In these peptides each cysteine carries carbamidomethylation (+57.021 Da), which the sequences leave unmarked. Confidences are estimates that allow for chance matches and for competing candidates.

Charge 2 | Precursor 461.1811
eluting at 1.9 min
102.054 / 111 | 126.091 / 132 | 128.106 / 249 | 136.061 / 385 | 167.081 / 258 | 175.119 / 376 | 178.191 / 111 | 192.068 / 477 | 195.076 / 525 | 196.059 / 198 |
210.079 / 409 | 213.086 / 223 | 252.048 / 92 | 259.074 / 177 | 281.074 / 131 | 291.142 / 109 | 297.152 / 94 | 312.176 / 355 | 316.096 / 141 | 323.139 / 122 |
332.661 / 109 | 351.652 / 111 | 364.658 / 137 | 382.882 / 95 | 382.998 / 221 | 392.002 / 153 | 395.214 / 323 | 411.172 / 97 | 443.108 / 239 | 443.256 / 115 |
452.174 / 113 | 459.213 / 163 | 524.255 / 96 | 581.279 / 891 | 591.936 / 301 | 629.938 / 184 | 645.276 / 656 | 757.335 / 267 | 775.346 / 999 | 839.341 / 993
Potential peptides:
1. EM[Oxidation]GEM[Oxidation]HR 99%
Elemental formula: C34H56N12O14S2 | Calculated monoisotopic mass: 920.3480 Da | Precursor mass error: -0.4 ppm | Share of listed intensity explained: 35% | Backbone bonds with an ion: 4 of 6 | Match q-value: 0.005 | Observed mass: 920.348 Da | Residues whose order the peaks leave open: E1-M2, G3-E4
Fragment annotation: 102.05 = a1; 175.12 = y1; 213.09 = b2-CH4SO; 259.07 = b2-H2O; 291.14 = y5-CH4SO++; 312.18 = y2; 316.10 = b3-H2O; 323.14 = y5++; 395.21 = y3-CH4SO; 452.17 = parent-H2O++; 459.21 = y3; 524.26 = y4-CH4SO; 581.28 = y5-CH4SO; 645.28 = y5

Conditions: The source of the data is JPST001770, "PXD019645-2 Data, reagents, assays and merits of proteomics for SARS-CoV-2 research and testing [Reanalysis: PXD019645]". The digestion used trypsin. MS instrument: Orbitrap Fusion Lumos.